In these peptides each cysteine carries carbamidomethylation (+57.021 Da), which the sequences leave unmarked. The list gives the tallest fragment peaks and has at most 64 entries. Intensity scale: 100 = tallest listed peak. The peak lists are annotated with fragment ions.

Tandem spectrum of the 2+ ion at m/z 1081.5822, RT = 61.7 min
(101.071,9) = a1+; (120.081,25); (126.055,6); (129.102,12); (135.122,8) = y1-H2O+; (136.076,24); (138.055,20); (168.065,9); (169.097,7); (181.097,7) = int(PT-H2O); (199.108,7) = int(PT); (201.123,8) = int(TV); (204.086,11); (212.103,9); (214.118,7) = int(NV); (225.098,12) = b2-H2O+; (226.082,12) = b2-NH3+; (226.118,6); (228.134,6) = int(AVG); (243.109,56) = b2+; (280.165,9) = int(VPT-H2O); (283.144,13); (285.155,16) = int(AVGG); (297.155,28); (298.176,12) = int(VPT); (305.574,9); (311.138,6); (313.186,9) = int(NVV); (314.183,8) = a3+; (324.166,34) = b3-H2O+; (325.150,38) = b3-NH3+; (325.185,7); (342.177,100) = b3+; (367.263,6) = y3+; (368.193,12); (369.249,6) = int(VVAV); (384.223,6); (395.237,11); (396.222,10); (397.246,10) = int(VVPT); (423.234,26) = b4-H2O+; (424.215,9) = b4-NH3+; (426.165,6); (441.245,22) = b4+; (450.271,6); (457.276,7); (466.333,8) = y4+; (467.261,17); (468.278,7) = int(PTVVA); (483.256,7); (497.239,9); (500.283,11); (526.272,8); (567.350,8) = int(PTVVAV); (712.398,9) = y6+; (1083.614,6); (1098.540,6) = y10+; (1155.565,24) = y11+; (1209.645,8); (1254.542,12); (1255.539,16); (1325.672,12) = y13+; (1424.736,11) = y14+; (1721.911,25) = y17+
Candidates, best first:
1. QNVVPTVVAVGGDVDMDVLTK(+6): confident
Elemental formula: C87[13C]6H158N24O32S; Error: +4.7 ppm; Share of listed intensity explained: 61%; Backbone bonds with an ion: 10 of 20; Protein: Collagen alpha-2(VI) chain (Col6a2, Q02788); Location: 982-1002; Species: Mus musculus; Measured neutral mass: 2161.150 Da

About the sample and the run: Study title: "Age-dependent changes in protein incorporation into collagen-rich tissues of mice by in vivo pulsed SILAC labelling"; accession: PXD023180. Species sampled: Mus musculus. Sample conditions: treatment: pulsed SILAC heavy lysine diet. Proteins were proteolysed with trypsin. The method of fragmentation was HCD.